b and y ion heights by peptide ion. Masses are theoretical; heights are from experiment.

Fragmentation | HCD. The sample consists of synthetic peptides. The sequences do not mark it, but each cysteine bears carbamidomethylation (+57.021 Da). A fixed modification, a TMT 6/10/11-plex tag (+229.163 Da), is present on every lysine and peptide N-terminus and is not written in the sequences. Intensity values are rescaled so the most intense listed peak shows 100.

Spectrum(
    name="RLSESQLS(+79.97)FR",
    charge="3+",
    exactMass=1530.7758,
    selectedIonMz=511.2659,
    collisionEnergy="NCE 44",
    ions=[(175.119, 100, "y1"), (465.764, 42, "b6^2"), (193.639, 25, "b1^2"), (322.187, 20, "y2"), (401.735, 20, "b5^2"), (358.219, 17, "b4^2"), (522.306, 14, "b7^2"), (386.271, 7, "b1"), (802.462, 7, "b5"), (586.387, 6, "b3"), (930.521, 6, "b6"), (250.181, 5, "b2^2"), (293.697, 5, "b3^2"), (245.096, 2, "y3^2")]
)

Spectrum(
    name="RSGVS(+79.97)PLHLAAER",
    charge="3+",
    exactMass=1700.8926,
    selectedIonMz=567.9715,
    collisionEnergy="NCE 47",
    ions=[(175.119, 100, "y1"), (559.320, 70, "y5"), (446.236, 67, "y4"), (265.666, 35, "b3^2"), (696.379, 31, "y6"), (473.303, 18, "b2"), (348.693, 15, "y6^2"), (530.325, 12, "b3"), (375.199, 11, "y3"), (906.516, 9, "y8"), (386.271, 8, "b1"), (193.639, 7, "b1^2"), (809.463, 7, "y7"), (237.155, 6, "b2^2"), (280.164, 3, "y5^2")]
)

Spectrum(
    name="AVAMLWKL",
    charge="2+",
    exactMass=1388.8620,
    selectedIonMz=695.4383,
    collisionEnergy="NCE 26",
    ions=[(629.891, 100, "b7^2"), (301.207, 40, "b1"), (400.276, 40, "b2"), (675.439, 40, "y3"), (715.437, 40, "b5"), (990.601, 40, "y6"), (471.313, 20, "b3"), (602.353, 20, "b4"), (1089.669, 20, "y7")]
)

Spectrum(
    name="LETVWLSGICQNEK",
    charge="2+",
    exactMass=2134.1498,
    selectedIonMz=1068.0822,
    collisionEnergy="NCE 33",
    ions=[(672.413, 100, "b4"), (573.345, 62, "b3"), (376.276, 58, "y1"), (472.297, 58, "b2"), (858.492, 57, "b5"), (1164.588, 48, "y8"), (971.576, 45, "b6"), (343.254, 44, "b1"), (907.451, 37, "y5"), (1077.556, 29, "y7"), (619.361, 24, "y3"), (1277.672, 21, "y9"), (1058.608, 20, "b7"), (505.318, 18, "y2"), (1463.751, 18, "y10"), (747.420, 14, "y4"), (1228.714, 11, "b9"), (1115.630, 8, "b8"), (1020.535, 7, "y6"), (1562.820, 5, "y11")]
)

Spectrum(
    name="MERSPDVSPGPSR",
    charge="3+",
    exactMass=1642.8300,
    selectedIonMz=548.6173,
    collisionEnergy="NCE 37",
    ions=[(473.237, 100, "b6^2"), (699.378, 65, "y7"), (513.278, 57, "y5"), (643.324, 46, "b10^2"), (175.119, 37, "y1"), (323.681, 28, "b3^2"), (600.310, 27, "y6"), (566.287, 25, "b8^2"), (911.458, 18, "y9"), (257.143, 16, "y5^2"), (735.366, 14, "b12^2"), (416.225, 12, "y4"), (642.321, 11, "y12^2"), (367.197, 9, "b4^2"), (490.253, 8, "b2"), (998.490, 8, "y10"), (522.771, 7, "b7^2"), (577.799, 7, "y11^2"), (814.405, 6, "y8"), (361.211, 5, "b1"), (359.204, 4, "y3"), (945.466, 4, "b6"), (1131.567, 4, "b8"), (300.659, 3, "y6^2"), (456.233, 3, "y9^2"), (614.813, 3, "b9^2"), (691.850, 2, "b11^2"), (1285.641, 2, "b10"), (262.151, 1, "y2")]
)

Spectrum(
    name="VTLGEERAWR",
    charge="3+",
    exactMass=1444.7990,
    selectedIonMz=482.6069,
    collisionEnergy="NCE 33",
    ions=[(359.193, 100, "y5^2"), (175.119, 20, "y1"), (430.286, 20, "b2"), (729.434, 20, "b5"), (294.672, 17, "y4^2"), (600.392, 11, "b4"), (432.235, 10, "y3"), (636.351, 10, "b9^2"), (559.291, 9, "y9^2"), (329.239, 8, "b1"), (507.793, 8, "b7^2"), (361.198, 5, "y2"), (543.370, 5, "b3"), (452.225, 2, "y7^2"), (508.767, 2, "y8^2"), (858.477, 2, "b6")]
)

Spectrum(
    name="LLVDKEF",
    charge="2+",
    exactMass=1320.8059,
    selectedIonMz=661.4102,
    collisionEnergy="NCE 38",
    ions=[(343.254, 100, "b1"), (652.387, 99, "y3"), (670.434, 83, "b4"), (456.338, 68, "b2"), (979.566, 36, "y6"), (555.407, 35, "b3"), (578.871, 35, "b6^2"), (767.414, 28, "y4"), (866.482, 27, "y5"), (514.349, 16, "b5^2")]
)

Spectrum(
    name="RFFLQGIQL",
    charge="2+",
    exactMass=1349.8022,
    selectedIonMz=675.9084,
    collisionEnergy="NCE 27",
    ions=[(610.361, 100, "b8^2"), (546.332, 33, "b7^2"), (260.160, 11, "y2"), (1091.656, 11, "b7")]
)

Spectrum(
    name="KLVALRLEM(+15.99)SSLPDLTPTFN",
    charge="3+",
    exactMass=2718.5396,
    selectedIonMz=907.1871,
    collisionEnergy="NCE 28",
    ions=[(1121.666, 100, "b16^2"), (478.230, 91, "y4"), (908.560, 41, "b12^2"), (1071.142, 27, "b15^2"), (280.129, 22, "y2"), (1014.600, 20, "b14^2"), (579.277, 12, "y5"), (852.018, 8, "b11^2"), (1220.716, 7, "b18^2"), (904.441, 6, "y8"), (133.061, 3, "y1"), (381.177, 3, "y3"), (691.468, 2, "b8^2"), (764.986, 1, "b9^2")]
)

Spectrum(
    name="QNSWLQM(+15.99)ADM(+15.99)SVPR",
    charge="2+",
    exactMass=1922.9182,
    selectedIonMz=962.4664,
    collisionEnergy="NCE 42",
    ions=[(745.383, 100, "b4"), (559.304, 94, "b3"), (358.229, 85, "b1"), (272.172, 81, "y2"), (858.467, 70, "b5"), (472.272, 63, "b2"), (371.240, 52, "y3"), (175.119, 46, "y1"), (986.526, 39, "b6"), (458.272, 35, "y4"), (605.308, 9, "y5"), (590.278, 4, "y10^2"), (791.372, 2, "y7")]
)

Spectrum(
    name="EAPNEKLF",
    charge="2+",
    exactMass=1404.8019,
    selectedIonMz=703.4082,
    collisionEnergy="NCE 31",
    ions=[(976.567, 100, "y6"), (620.869, 85, "b7^2"), (359.213, 75, "b1"), (430.250, 69, "b2"), (564.327, 65, "b6^2"), (1047.604, 60, "y7"), (636.428, 27, "y3"), (770.388, 21, "b5"), (641.346, 10, "b4"), (765.471, 10, "y4"), (879.514, 10, "y5"), (488.787, 6, "y6^2")]
)

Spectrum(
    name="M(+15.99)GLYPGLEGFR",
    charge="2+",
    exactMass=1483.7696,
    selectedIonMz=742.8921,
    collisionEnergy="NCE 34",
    ions=[(379.209, 100, "y3"), (775.410, 98, "y7"), (1108.579, 92, "y10"), (175.119, 71, "y1"), (710.374, 41, "b4"), (938.473, 41, "y8"), (547.311, 21, "b3"), (1051.557, 15, "y9"), (678.357, 14, "y6"), (1163.597, 14, "b9"), (864.449, 13, "b6"), (377.206, 12, "b1"), (508.251, 9, "y4"), (322.187, 8, "y2"), (434.227, 8, "b2"), (621.336, 5, "y5"), (1310.665, 4, "b10")]
)